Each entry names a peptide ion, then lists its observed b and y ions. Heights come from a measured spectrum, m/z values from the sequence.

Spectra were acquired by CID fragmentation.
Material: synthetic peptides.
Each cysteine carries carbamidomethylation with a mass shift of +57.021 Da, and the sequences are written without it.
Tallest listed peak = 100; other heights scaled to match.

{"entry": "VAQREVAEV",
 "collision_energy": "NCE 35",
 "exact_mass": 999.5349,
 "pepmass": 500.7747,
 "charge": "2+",
 "msms": [[171.113, 1, "b_2"], [228.140, 1, "b_4 2+"], [247.129, 6, "y_2"], [299.171, 1, "b_3"], [318.166, 13, "y_3"], [342.195, 1, "b_6 2+"], [377.714, 5, "b_7 2+"], [415.722, 3, "y_7 2+"], [417.234, 1, "y_4"], [442.235, 100, "b_8 2+"], [451.241, 2, "y_8 2+"], [455.272, 3, "b_4"], [546.277, 1, "y_5"], [584.315, 3, "b_5"], [683.383, 31, "b_6"], [702.378, 3, "y_6"], [754.421, 33, "b_7"], [830.437, 5, "y_7"], [883.463, 21, "b_8"], [901.474, 1, "y_8"]]}

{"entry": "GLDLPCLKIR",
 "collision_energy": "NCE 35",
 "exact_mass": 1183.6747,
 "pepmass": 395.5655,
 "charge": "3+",
 "msms": [[171.113, 8, "b_2"], [175.119, 1, "y_1"], [265.195, 7, "y_4 2+"], [286.140, 3, "b_3"], [288.203, 1, "y_2"], [345.210, 1, "y_5 2+"], [399.224, 1, "b_4"], [416.298, 1, "y_3"], [450.278, 9, "y_7 2+"], [496.277, 1, "b_5"], [505.789, 1, "b_9 2+"], [507.792, 100, "y_8 2+"], [529.382, 2, "y_4"], [564.334, 1, "y_9 2+"], [656.307, 1, "b_6"], [689.413, 1, "y_5"], [786.465, 1, "y_6"], [897.486, 1, "b_8"]]}

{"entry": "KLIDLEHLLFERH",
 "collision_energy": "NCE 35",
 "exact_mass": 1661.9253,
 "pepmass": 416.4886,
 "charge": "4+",
 "msms": [[147.745, 1, "y_3 3+"], [156.077, 28, "y_1"], [178.139, 1, "b_3 2+"], [221.114, 1, "y_3 2+"], [234.462, 1, "y_5 3+"], [242.186, 2, "b_2"], [272.157, 1, "y_6 3+"], [283.832, 2, "b_7 3+"], [292.194, 1, "b_5 2+"], [294.648, 5, "y_4 2+"], [312.178, 12, "y_2"], [317.843, 27, "y_7 3+"], [321.527, 1, "b_8 3+"], [351.190, 7, "y_5 2+"], [355.270, 4, "b_3"], [359.222, 2, "b_9 3+"], [360.858, 3, "y_8 3+"], [398.552, 100, "y_9 3+"], [407.732, 57, "y_6 2+"], [408.245, 57, "b_10 3+"], [425.245, 4, "b_7 2+"], [436.895, 4, "y_10 3+"], [441.220, 8, "y_3"], [451.259, 2, "b_11 3+"], [470.297, 14, "b_4"], [474.589, 35, "y_11 3+"], [476.262, 25, "y_7 2+"], [481.787, 5, "b_8 2+"], [503.293, 21, "b_12 3+"], [512.284, 35, "y_12 3+"], [538.329, 7, "b_9 2+"], [540.783, 10, "y_8 2+"], [583.381, 5, "b_5"], [588.289, 12, "y_4"], [597.325, 18, "y_9 2+"], [611.863, 1, "b_10 2+"], [654.838, 49, "y_10 2+"], [676.385, 3, "b_11 2+"], [701.373, 7, "y_5"], [711.380, 12, "y_11 2+"], [712.424, 5, "b_6"], [754.435, 1, "b_12 2+"], [814.457, 2, "y_6"], [849.483, 1, "b_7"], [951.516, 1, "y_7"], [962.567, 1, "b_8"], [1075.651, 1, "b_9"], [1080.558, 1, "y_8"]]}

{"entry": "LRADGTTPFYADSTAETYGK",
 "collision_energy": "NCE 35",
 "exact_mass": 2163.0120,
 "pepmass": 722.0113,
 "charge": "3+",
 "msms": [[204.134, 2, "y_2"], [257.143, 1, "b_5 2+"], [270.192, 1, "b_2"], [299.148, 1, "y_5 2+"], [341.230, 1, "b_3"], [358.190, 1, "b_7 2+"], [367.198, 19, "y_3"], [385.190, 1, "y_7 2+"], [406.717, 1, "b_8 2+"], [456.257, 3, "b_4"], [468.245, 31, "y_4"], [480.251, 9, "b_9 2+"], [486.219, 1, "y_9 2+"], [513.278, 2, "b_5"], [521.738, 4, "y_10 2+"], [561.783, 59, "b_10 2+"], [597.288, 100, "y_5"], [597.301, 100, "b_11 2+"], [603.270, 16, "y_11 2+"], [614.326, 5, "b_6"], [654.815, 45, "b_12 2+"], [668.325, 53, "y_6"], [676.804, 3, "y_12 2+"], [698.331, 57, "b_13 2+"], [715.373, 18, "b_7"], [748.854, 25, "b_14 2+"], [769.373, 32, "y_7"], [775.854, 21, "y_14 2+"], [784.373, 31, "b_15 2+"], [812.426, 1, "b_8"], [848.894, 42, "b_16 2+"], [854.889, 2, "y_16 2+"], [856.405, 36, "y_8"], [899.418, 32, "b_17 2+"], [912.402, 1, "y_17 2+"], [959.495, 24, "b_9"], [971.432, 66, "y_9"], [980.950, 49, "b_18 2+"], [1025.971, 7, "y_19 2+"], [1042.469, 38, "y_10"], [1122.558, 5, "b_10"], [1193.595, 1, "b_11"], [1205.532, 9, "y_11"], [1308.622, 1, "b_12"], [1352.600, 1, "y_12"], [1449.653, 1, "y_13"]]}

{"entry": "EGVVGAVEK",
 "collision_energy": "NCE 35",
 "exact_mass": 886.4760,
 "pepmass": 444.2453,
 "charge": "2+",
 "msms": [[147.113, 3, "y_1"], [187.071, 1, "b_2"], [276.155, 6, "y_2"], [286.140, 4, "b_3"], [301.679, 2, "y_6 2+"], [351.213, 3, "y_7 2+"], [375.224, 8, "y_3"], [379.724, 1, "y_8 2+"], [385.208, 2, "b_4"], [503.282, 100, "y_5"], [513.267, 1, "b_6"], [602.351, 19, "y_6"], [612.335, 1, "b_7"], [701.419, 1, "y_7"], [741.378, 1, "b_8"], [758.441, 1, "y_8"]]}

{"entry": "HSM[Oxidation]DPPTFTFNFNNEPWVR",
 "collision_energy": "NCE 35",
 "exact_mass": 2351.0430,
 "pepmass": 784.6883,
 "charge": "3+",
 "msms": [[225.098, 1, "b_2"], [244.084, 1, "b_4 2+"], [274.187, 2, "y_2"], [279.163, 1, "y_4 2+"], [341.137, 1, "b_6 2+"], [372.134, 1, "b_3"], [400.706, 1, "y_6 2+"], [460.267, 3, "y_3"], [487.161, 12, "b_4"], [515.719, 4, "b_9 2+"], [531.262, 4, "y_8 2+"], [557.319, 76, "y_4"], [584.213, 3, "b_5"], [588.283, 4, "y_9 2+"], [589.253, 3, "b_10 2+"], [646.274, 6, "b_11 2+"], [661.817, 6, "y_10 2+"], [681.266, 3, "b_6"], [686.362, 12, "y_5"], [712.341, 7, "y_11 2+"], [719.808, 31, "b_12 2+"], [776.830, 16, "b_13 2+"], [800.405, 9, "y_6"], [833.851, 7, "b_14 2+"], [836.399, 3, "y_13 2+"], [898.373, 100, "b_15 2+"], [914.448, 15, "y_7"], [929.382, 11, "b_8"], [933.452, 1, "y_15 2+"], [946.899, 4, "b_16 2+"], [990.966, 2, "y_16 2+"], [1030.430, 6, "b_9"], [1039.939, 5, "b_17 2+"], [1061.516, 9, "y_8"], [1064.483, 1, "y_17 2+"], [1175.559, 6, "y_9"], [1177.498, 7, "b_10"], [1291.541, 4, "b_11"], [1322.628, 1, "y_10"], [1423.675, 2, "y_11"], [1438.610, 2, "b_12"], [1552.653, 1, "b_13"], [1795.738, 1, "b_15"]]}

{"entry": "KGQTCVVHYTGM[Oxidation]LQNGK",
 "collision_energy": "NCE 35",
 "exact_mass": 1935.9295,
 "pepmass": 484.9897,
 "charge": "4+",
 "msms": [[147.113, 2, "y_1"], [186.124, 2, "b_2"], [204.134, 2, "y_2"], [208.119, 1, "b_4 2+"], [223.622, 2, "y_4 2+"], [280.164, 8, "y_5 2+"], [288.134, 4, "b_5 2+"], [304.157, 2, "b_8 3+"], [314.182, 4, "b_3"], [318.177, 17, "y_3"], [337.668, 2, "b_6 2+"], [353.681, 12, "y_6 2+"], [358.511, 2, "b_9 3+"], [382.192, 4, "y_7 2+"], [387.202, 2, "b_7 2+"], [411.201, 8, "b_11 3+"], [415.230, 4, "b_4"], [446.236, 33, "y_4"], [460.213, 82, "b_12 3+"], [497.908, 8, "b_13 3+"], [508.243, 3, "y_13 3+"], [514.247, 3, "y_9 2+"], [537.263, 3, "b_9 2+"], [540.594, 11, "b_14 3+"], [559.320, 51, "y_5"], [575.261, 4, "b_5"], [578.608, 7, "b_15 3+"], [582.777, 5, "y_10 2+"], [587.787, 7, "b_10 2+"], [597.615, 13, "b_16 3+"], [616.298, 100, "b_11 2+"], [632.311, 8, "y_11 2+"], [674.329, 47, "b_6"], [681.845, 16, "y_12 2+"], [689.816, 95, "b_12 2+"], [706.355, 1, "y_6"], [746.358, 11, "b_13 2+"], [763.377, 1, "y_7"], [773.397, 1, "b_7"], [810.387, 1, "b_14 2+"], [812.385, 1, "y_14 2+"], [864.424, 1, "y_8"], [867.409, 1, "b_15 2+"], [876.414, 1, "y_15 2+"], [910.456, 1, "b_8"], [1027.488, 1, "y_9"], [1073.520, 1, "b_9"]]}

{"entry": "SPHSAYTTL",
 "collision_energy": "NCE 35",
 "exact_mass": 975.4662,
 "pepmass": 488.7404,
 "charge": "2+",
 "msms": [[185.092, 2, "b_2"], [233.150, 56, "y_2"], [322.145, 7, "b_6 2+"], [322.151, 7, "b_3"], [334.197, 21, "y_3"], [372.669, 2, "b_7 2+"], [396.698, 12, "y_7 2+"], [409.183, 16, "b_4"], [423.193, 100, "b_8 2+"], [445.224, 1, "y_8 2+"], [480.220, 45, "b_5"], [497.261, 3, "y_4"], [568.298, 1, "y_5"], [643.283, 38, "b_6"], [655.330, 2, "y_6"], [744.331, 72, "b_7"], [792.389, 3, "y_7"], [845.379, 73, "b_8"]]}

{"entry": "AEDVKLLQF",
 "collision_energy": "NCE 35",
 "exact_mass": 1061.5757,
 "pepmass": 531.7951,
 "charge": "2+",
 "msms": [[166.086, 24, "y_1"], [201.087, 30, "b_2"], [272.142, 1, "b_5 2+"], [294.145, 29, "y_2"], [316.114, 25, "b_3"], [324.708, 1, "y_5 2+"], [328.684, 1, "b_6 2+"], [385.226, 3, "b_7 2+"], [407.229, 7, "y_3"], [415.182, 31, "b_4"], [431.755, 3, "y_7 2+"], [449.256, 32, "b_8 2+"], [496.277, 2, "y_8 2+"], [520.313, 9, "y_4"], [543.277, 10, "b_5"], [648.408, 39, "y_5"], [656.361, 14, "b_6"], [747.476, 15, "y_6"], [769.445, 97, "b_7"], [862.503, 78, "y_7"], [897.504, 100, "b_8"], [991.546, 1, "y_8"]]}

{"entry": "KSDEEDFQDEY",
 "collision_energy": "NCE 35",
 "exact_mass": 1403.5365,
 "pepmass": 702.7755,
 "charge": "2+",
 "msms": [[216.134, 1, "b_2"], [295.127, 1, "b_5 2+"], [311.124, 3, "y_2"], [331.161, 2, "b_3"], [426.151, 9, "y_3"], [426.175, 9, "b_7 2+"], [460.204, 5, "b_4"], [490.204, 4, "b_8 2+"], [547.717, 19, "b_9 2+"], [554.209, 13, "y_4"], [589.246, 18, "b_5"], [612.239, 100, "b_10 2+"], [704.273, 1, "b_6"], [816.305, 5, "y_6"], [851.342, 28, "b_7"], [945.347, 4, "y_7"], [979.400, 52, "b_8"], [1074.390, 1, "y_8"], [1094.427, 25, "b_9"], [1189.417, 1, "y_9"], [1223.470, 44, "b_10"], [1276.449, 1, "y_10"]]}